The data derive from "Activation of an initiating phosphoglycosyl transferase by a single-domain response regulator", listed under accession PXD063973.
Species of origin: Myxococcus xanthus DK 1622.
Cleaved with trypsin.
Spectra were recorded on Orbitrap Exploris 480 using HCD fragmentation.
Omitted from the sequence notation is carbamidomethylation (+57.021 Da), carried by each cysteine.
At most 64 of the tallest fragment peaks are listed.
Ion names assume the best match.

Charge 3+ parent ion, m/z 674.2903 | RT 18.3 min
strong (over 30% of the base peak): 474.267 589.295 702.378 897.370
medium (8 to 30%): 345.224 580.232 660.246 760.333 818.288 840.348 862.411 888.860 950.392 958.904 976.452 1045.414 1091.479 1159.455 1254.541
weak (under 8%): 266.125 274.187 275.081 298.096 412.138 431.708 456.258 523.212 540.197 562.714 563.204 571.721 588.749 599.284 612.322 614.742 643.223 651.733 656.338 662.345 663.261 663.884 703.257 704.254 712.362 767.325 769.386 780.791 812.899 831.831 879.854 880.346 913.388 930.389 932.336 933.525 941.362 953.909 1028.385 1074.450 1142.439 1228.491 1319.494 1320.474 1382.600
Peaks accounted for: 274.19 = y2; 345.22 = y3; 474.27 = y4; 589.30 = y5; 702.38 = y6; 862.41 = y7; 431.71 = y7^2; 976.45 = y8; 1091.48 = y9; 1254.54 = y10; 1382.60 = y11; 760.33 = y12^2; 840.35 = y13^2; 897.37 = y14^2; 953.91 = y15^2; 767.33 = b6; 930.39 = b7; 1045.41 = b8; 523.21 = b8^2; 1159.46 = b9; 580.23 = b9^2; 1319.49 = b10; 660.25 = b10^2; 456.26 = y4-18; 1074.45 = y9-17; 831.83 = y13-17^2; 888.86 = y14-17^2; 1028.39 = b8-17; 1142.44 = b9-17; 571.72 = b9-17^2; 651.73 = b10-17^2; 266.13 = int HQ; 275.08 = int NC; 298.10 = int CH; 412.14 = int NCH; 540.20 = int NCHQ
Sequence: NLNCHQYDNCLDEAVR (0.99)
PTMs: only the fixed ones | Chemical formula: C81H125N27O30S2 | Precursor mass error: -1.8 ppm | Source protein: Uncharacterized protein (MXAN_4033, Q1D561) | Residues: 28-43 | Measured neutral mass: 2019.849 Da | Residues the ladder does not order: V15-R16